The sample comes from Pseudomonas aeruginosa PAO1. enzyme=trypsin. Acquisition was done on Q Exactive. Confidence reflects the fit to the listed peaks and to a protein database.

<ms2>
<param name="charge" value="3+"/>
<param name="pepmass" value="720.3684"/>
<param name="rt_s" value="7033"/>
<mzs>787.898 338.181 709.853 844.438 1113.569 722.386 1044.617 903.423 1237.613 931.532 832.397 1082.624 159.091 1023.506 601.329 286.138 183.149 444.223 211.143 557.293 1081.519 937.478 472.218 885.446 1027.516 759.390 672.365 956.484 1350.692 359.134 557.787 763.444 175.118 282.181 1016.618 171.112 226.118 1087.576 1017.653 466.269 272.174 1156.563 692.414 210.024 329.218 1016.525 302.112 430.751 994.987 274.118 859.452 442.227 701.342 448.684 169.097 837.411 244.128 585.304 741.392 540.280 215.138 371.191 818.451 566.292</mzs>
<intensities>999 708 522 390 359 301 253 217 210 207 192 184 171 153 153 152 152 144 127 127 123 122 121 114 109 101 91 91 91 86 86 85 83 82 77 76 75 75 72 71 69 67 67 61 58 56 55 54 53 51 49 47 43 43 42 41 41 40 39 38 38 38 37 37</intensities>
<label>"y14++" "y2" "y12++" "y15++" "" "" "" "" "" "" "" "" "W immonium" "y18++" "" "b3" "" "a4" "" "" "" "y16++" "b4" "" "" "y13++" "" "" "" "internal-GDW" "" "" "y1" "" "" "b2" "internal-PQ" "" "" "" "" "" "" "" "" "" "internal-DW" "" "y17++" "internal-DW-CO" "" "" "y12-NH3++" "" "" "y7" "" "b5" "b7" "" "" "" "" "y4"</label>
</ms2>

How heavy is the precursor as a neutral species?
(m/z − 1.00728) × 3 = 2158.083 Da.

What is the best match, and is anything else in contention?
LGDWLGVPQRAEAAELDYR
Est. probability: 0.99